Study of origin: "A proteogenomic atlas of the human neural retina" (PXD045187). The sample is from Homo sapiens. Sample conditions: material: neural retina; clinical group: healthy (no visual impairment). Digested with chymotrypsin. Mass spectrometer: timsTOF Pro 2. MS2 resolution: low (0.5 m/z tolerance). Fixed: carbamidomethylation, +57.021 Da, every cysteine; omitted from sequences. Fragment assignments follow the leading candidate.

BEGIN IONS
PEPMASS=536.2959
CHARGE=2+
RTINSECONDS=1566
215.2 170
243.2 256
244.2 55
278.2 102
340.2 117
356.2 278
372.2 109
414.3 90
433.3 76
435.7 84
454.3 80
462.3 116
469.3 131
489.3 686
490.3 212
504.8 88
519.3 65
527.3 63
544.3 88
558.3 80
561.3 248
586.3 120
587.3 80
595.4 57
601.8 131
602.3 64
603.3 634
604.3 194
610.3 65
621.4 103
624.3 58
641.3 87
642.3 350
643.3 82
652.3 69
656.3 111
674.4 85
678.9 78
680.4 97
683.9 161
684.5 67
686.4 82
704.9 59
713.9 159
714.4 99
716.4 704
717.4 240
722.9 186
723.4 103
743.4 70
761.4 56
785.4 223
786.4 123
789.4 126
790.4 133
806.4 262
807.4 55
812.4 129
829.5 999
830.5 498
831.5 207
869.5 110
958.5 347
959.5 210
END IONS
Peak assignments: y2 (278.2), y4 (489.3), y5 (603.3), y6 (716.4), y7 (829.5), y8 (958.5), b2 (243.2), b3 (356.2), b4 (469.3), b6 (680.4), y5-NH3 (586.3), y7-NH3 (812.4), a2 (215.2), a6 (652.3), precursor-H2O++ (527.3), y4 13C (490.3), y5 13C (604.3), y6 13C (717.4), y7 13C (830.5), y8 13C (959.5)
Ranking:
#1 IEILNPNKM, 99%
Modified residues: none
Chemical formula: C47H82N12O14S
Calculated mass: 1070.5794 Da
Intensity explained: 55%
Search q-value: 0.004
Source protein: Lactoylglutathione lyase (GLO1, Q04760)
Location: 172-180
Measured neutral mass: 1070.577 Da
Specificity: one end was not made by the enzyme